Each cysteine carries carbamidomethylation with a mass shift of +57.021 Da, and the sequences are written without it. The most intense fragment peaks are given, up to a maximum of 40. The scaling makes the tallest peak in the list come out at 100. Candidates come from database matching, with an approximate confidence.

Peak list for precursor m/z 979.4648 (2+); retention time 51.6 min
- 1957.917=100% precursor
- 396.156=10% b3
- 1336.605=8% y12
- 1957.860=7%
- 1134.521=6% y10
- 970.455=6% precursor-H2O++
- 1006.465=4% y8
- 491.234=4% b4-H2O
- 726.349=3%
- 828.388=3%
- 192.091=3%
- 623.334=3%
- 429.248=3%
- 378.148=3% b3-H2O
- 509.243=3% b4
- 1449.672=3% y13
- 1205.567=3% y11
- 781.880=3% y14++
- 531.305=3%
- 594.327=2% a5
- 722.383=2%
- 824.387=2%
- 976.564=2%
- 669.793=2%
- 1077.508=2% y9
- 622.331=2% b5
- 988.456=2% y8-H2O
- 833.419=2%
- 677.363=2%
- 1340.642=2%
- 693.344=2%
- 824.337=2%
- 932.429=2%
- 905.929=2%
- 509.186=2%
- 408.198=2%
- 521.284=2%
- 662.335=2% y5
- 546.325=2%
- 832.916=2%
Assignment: MYTILMAGASEQKEEEK
Confidence: secure
Alternative assignments: none found
PTMs: none; Elemental formula: C83H136N20O30S2; Calculated mass: 1956.9173 Da; Share of listed intensity explained: 74%; Cleavages seen: 8 of 16; Precursor neutral mass: 1956.915 Da; Order taken from the database: M1-T3, S10-Q12, K13-K17

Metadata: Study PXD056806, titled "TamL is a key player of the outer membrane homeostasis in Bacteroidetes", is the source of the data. Taxon: Flavobacterium johnsoniae. Protease for the digest: trypsin. Instrument used: timsTOF Pro.